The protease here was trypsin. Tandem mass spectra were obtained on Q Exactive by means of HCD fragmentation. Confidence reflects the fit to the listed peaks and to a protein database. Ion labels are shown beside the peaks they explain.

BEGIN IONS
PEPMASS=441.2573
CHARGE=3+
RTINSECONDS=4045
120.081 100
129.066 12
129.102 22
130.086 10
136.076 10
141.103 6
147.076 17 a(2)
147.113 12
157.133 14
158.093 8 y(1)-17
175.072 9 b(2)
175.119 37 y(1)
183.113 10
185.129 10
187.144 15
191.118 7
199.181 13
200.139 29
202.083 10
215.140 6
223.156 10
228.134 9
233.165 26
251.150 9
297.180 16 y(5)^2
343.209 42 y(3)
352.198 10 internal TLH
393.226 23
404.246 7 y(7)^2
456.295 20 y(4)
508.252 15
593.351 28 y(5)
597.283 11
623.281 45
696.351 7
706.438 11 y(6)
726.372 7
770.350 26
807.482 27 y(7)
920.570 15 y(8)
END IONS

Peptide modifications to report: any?
No, nothing to report.

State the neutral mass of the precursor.
M = (m/z − 1.00728) × 3 = 1320.750 Da.

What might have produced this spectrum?
SSNIITLHIPAR
Conf.: 0.99
Runners-up: none found